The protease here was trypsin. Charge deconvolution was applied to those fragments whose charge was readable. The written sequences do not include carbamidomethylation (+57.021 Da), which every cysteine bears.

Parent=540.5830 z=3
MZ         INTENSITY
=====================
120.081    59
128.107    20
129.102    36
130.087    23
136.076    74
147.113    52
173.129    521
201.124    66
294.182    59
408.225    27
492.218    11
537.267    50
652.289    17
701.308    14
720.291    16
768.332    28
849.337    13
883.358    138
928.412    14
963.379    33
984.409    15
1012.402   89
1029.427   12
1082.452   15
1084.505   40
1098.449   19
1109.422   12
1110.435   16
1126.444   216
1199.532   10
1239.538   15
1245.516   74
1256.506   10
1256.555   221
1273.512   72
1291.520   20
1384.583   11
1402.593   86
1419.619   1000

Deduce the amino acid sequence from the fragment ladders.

The precursor m/z of 540.5830 at charge 3+ translates to a neutral mass of 1618.727 Da.

y series read C-terminus first; origin at water plus a proton (19.018):
y1 147.113: +128.095 = K
y2 294.182: +147.069 = F
y3 408.225: +114.043 = N
y4 537.267: +129.042 = E
y5 652.289: +115.022 = D
y7 928.412: +276.123 = tentatively E + F, order unknown
y8 1084.505: +156.093 = R
y9 1199.532: +115.027 = D
y10 1256.555: +57.023 = G
y11 1419.619: +163.064 = Y
What remains between the final y ion and the whole peptide (MH+)? 200.12 = tentatively L/I + S, or T + V, order unknown

Result: [200.12 Da]YGDR[276.123 Da]DENFK, incomplete where a mass is shown.

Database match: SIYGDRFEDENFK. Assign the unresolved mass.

- SI: calculated 200.116, observed 200.12
- FE: calculated 276.111, observed 276.123
Its calculated mass is 1618.726 Da, and the precursor gives 1618.727.

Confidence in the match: 99%
What each peak is:
120.081 imm(F)
129.102 y1-H2O
130.087 y1-NH3
136.076 imm(Y)
147.113 y1
173.129 a2
201.124 b2
294.182 y2
408.225 y3
492.218 int. YGDR
537.267 y4
652.289 y5
701.308 y11-H2O++
928.412 y7
1084.505 y8
1199.532 y9
1239.538 y10-NH3
1256.555 y10
1402.593 y11-NH3
1419.619 y11